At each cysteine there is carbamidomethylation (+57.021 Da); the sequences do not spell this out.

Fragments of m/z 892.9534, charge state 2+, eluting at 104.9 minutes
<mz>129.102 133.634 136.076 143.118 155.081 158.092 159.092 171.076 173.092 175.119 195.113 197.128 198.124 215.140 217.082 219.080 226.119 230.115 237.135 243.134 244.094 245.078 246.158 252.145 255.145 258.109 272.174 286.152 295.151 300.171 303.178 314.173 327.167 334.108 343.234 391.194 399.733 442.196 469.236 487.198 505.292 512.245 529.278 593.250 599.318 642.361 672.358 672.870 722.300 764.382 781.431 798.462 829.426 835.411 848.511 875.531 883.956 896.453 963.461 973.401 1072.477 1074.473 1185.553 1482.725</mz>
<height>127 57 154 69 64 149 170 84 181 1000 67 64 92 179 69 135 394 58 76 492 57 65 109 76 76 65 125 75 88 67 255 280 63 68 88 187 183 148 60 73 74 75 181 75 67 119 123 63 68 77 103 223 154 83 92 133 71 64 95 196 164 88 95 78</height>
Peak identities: y1 +R (175.12) | y2 +Q (303.18) | y4 +PE (529.28) | y6 +LR (798.46) | y11^2 (672.36) | b2 +PQ (226.12) | b3 +T (327.17) | b4 +D (442.20) | b13 (1482.73) | y1-NH3 (158.09) | y2-NH3 (286.15) | y4-NH3 (512.25) | y6-NH3 (781.43) | y7-NH3 (896.45) | y14-H2O^2 (835.41) | a2 (198.12) | precursor-H2O^2 (883.96) | DMS internal (334.11)
Match: PQTDMSLVDLRPEQR
Est. probability: 98%
Chemical formula: C74H125N23O26S; Precursor error: +2.0 ppm; Intensity explained: 38%; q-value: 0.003; Source protein: Uncharacterized protein (CHLRE_11g467561v5, A8JF23); Measured neutral mass: 1783.892 Da; Specificity: one end was not made by the enzyme; Order taken from the database: P1-Q2, M5-D9, L10-R11, P12-E13

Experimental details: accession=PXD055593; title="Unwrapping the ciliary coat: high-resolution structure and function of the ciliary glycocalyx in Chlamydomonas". The sample was sourced from Chlamydomonas reinhardtii. Conditions of this sample: strain: M32; genotype: wild type; material: isolated cilia. Peptides were produced with trypsin as the protease. Precursors were fragmented using HCD; instrument: Q Exactive HF.